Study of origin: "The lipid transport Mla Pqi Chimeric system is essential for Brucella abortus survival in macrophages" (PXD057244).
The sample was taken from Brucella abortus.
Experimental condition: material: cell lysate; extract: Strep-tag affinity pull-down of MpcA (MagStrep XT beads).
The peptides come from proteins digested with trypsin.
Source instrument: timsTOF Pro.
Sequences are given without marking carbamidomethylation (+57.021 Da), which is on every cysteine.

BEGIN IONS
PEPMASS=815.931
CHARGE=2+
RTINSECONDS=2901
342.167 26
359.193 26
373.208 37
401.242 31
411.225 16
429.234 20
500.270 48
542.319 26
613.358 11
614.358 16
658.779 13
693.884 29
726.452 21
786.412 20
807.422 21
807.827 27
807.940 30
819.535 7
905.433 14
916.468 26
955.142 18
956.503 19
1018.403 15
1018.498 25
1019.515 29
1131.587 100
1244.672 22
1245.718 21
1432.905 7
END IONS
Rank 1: ASDLIIIDDLASADAK [0.90]
PTMs: none; Formula: C70H119N17O27; Calculated monoisotopic mass: 1629.8461 Da; Intensity explained: 42%; Bond coverage: 5 of 15; Protein's organism: Brucella abortus; Measured neutral mass: 1629.847 Da
Assigned peaks:
int. SDLI: 429.23
b5: 500.27
b6: 613.36
b7: 726.45
parent-NH3^2: 807.42
y9: 905.43
b9: 956.50
y10: 1018.50
y11: 1131.59
y12: 1244.67